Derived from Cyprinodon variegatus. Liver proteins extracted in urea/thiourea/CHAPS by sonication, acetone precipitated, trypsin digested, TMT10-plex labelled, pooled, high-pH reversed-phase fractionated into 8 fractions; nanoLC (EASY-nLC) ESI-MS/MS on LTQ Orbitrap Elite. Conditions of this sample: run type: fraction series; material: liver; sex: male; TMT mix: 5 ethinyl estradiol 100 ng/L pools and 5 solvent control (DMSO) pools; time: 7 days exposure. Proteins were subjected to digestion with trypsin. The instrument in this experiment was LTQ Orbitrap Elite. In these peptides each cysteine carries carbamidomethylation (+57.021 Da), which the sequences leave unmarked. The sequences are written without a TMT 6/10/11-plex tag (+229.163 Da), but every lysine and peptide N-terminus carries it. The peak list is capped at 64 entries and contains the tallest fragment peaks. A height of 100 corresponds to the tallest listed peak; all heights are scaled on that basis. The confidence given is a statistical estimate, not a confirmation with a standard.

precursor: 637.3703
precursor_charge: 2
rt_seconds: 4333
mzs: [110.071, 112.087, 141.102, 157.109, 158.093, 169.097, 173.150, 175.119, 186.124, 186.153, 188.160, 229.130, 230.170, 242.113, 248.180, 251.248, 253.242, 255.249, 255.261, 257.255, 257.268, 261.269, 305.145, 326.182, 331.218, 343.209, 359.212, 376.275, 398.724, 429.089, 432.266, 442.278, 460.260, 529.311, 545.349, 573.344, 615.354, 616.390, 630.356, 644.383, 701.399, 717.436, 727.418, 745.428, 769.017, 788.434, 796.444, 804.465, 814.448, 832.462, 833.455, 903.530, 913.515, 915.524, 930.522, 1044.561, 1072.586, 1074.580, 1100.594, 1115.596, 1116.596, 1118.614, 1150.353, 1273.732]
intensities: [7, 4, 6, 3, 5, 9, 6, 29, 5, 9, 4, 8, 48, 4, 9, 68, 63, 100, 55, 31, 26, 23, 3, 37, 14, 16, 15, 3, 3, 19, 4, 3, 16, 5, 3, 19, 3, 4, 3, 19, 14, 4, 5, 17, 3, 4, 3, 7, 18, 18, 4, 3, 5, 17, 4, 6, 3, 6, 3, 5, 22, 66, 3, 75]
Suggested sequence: ETLATSVPAR (prob. 99%)
Molecular formula: C52[13C]4H97N14[15N]O18; Calculated mass: 1272.7241 Da; Intensity explained: 42%; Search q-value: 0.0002; Neutral mass: 1272.726 Da
Annotation: 1273.732 (precursor), 230.170 (tag ion), 326.182 (y3-NH3), 175.119 (y1), 573.344 (b3), 644.383 (b4), 814.448 (b6-H2O), 832.462 (b6), 745.428 (b5), 915.524 (y9), 460.260 (b2), 343.209 (y3), 359.212 (b1), 331.218 (a1), 701.399 (y7), 229.130 (y2-NH3), 804.465 (a6), 158.093 (y1-NH3), 727.418 (b5-H2O), 913.515 (b7-H2O), 529.311 (y5), 717.436 (a5), 112.087 (Imm-R-NH3), 432.266 (a2), 616.390 (a4), 545.349 (a3), 630.356 (y6), 157.109 (y1-H2O), 442.278 (y4)